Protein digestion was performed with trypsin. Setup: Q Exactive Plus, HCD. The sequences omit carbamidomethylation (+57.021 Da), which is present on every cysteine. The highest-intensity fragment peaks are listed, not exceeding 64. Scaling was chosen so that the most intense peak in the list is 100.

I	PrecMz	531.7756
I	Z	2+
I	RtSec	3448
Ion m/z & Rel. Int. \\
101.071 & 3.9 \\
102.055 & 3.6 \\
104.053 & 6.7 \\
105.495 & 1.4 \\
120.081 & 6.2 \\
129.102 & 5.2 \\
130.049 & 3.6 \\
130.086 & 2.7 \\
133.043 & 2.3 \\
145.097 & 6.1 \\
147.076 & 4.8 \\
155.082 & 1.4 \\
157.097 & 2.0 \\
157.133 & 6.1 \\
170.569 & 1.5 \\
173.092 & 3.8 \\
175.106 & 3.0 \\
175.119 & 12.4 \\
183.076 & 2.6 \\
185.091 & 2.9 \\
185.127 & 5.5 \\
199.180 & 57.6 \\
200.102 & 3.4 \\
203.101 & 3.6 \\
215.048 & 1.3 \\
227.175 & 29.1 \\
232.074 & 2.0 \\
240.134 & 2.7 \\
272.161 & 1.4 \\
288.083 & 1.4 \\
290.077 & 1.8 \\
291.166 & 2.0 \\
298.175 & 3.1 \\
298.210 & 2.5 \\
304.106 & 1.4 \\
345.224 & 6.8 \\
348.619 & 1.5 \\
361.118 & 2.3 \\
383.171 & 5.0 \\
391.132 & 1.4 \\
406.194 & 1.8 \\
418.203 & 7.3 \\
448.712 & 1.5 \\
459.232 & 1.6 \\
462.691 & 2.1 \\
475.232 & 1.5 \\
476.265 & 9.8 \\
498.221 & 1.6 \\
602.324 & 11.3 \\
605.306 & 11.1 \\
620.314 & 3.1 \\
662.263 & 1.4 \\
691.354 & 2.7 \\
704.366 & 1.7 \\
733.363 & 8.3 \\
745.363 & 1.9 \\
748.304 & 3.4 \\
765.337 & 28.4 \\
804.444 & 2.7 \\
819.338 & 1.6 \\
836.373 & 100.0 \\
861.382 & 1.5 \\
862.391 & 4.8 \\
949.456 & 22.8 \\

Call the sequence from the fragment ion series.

Neutral precursor mass: 1061.537 Da, from m/z 531.7756 at charge 2+.

y ions, from the C-terminus, starting at water plus a proton (19.018):
y1 175.119: +156.101 = R
y3 345.224: +170.105 = a gap that may be A + V, or G + L/I (this step gives no order)
y4 476.265: +131.041 = M
y5 605.306: +129.041 = E
y6 765.337: +160.031 = C(+57.02)
y7 836.373: +71.036 = A
y8 949.456: +113.083 = L/I
Last y -> MH+ (whole peptide): 113.09 = L/I

Beginning at a proton (1.007), read the b ions from the N-terminus:
b2 227.175: +226.168 = tentatively L/I + L/I
b3 298.210: +71.035 = A

Result: LLACEM[170.105]R, incomplete where a mass is shown. L is written for L/I.

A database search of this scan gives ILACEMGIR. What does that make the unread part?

170.105: GI, 170.106 by calculation
Its calculated mass is 1061.536 Da, and the precursor gives 1061.537.

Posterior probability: 0.99
Peak assignments: y7 = 836.373 | a2 = 199.180 | b2 = 227.175 | y6 = 765.337 | y8 = 949.456 | y1 = 175.119 | y5 = 605.306 | y4 = 476.265 | y3 = 345.224 | M immonium = 104.053 | int. LA-CO = 157.133 | int. LA = 185.127 | y6^2 = 383.171 | E immonium = 102.055 | y6-NH3 = 748.304 | b3 = 298.210 | C(cam) immonium = 133.043 | int. ACE = 361.118 | int. AC = 232.074 | int. CE = 290.077 | y4-NH3 = 459.232 | y8^2 = 475.232
Probable second peptide in the scan: AQEKEFEMALQDR, 3+, precursor 532.26. Ions: b2 = 200.102 | y3 = 418.203 | y5 = 602.324 | y6 = 733.363 | b7 = 862.391